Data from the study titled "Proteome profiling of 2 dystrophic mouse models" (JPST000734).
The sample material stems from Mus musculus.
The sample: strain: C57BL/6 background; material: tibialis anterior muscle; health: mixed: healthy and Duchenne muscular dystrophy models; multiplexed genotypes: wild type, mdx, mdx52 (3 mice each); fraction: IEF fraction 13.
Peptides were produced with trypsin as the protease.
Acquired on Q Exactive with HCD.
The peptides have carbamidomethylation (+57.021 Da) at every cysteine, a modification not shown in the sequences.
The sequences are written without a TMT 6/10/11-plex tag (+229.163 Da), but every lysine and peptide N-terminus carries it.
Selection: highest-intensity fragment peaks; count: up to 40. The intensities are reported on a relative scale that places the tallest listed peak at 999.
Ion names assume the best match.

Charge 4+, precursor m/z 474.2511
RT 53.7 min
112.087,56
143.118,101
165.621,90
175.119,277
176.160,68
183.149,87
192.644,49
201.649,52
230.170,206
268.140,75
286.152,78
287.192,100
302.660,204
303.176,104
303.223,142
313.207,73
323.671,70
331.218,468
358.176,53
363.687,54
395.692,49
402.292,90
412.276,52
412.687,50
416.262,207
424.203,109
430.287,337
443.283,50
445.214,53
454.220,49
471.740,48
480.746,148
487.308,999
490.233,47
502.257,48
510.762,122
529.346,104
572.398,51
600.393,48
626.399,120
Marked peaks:
| m/z | ion |
|---|---|
| 175.12 | y1 +R |
| 303.18 | y2 +Q |
| 416.26 | y3 +I |
| 529.35 | y4 +L |
| 626.40 | y5 +P |
| 331.22 | b1 +T |
| 430.29 | b2 +V |
| 487.31 | b3 +G |
| 600.39 | b4 +I |
| 286.15 | y2-NH3 |
| 412.28 | b2-H2O |
| 303.22 | a1 |
| 402.29 | a2 |
| 572.40 | a4 |
| 112.09 | imm. R-NH3 |
| 230.17 | intact tag |
Proposed peptide: TVGIDDLTGEPLIQR plus a calcium ion in place of two protons (+37.947 Da), site not determined
P(correct): 0.90
Protein: GTP:AMP phosphotransferase AK3, mitochondrial (Ak3, Q9WTP7); Protein's organism: Mus musculus